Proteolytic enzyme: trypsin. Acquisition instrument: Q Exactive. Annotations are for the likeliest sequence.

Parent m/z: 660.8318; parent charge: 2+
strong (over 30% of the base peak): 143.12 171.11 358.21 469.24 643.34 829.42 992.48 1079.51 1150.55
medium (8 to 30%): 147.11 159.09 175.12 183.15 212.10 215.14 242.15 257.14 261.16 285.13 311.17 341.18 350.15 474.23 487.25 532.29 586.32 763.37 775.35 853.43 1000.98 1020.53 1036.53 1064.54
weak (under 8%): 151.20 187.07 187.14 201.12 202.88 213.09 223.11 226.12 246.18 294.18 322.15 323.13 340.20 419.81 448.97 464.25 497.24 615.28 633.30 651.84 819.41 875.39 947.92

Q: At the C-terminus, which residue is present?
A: K = lysine.

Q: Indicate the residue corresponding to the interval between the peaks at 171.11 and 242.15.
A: The spacing of 71.04 matches alanine (A), whose residue mass is 71.04.

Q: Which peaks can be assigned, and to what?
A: {"y3": 358.21, "y7": 829.42, "y6": 643.34, "a2": 143.12, "y10": 1150.55, "y9": 1079.51, "b2": 171.11, "y4-H2O": 469.24, "y8": 992.48, "b3": 242.15, "imm(W)": 159.09, "y4": 487.25, "int. PN": 212.10, "y2": 261.16, "b4-H2O": 311.17, "y1": 147.11, "y5": 586.32, "y3-NH3": 341.18, "b5-H2O": 474.23, "int. YW": 350.15, "y3-H2O": 340.20, "int. YW-CO": 322.15}

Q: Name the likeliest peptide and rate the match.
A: {"GIASYWGVEPNK": "99%"}

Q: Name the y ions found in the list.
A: y1, y2, y3, y4, y5, y6, y7, y8, y9 and y10.

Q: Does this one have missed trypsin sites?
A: Count: 0.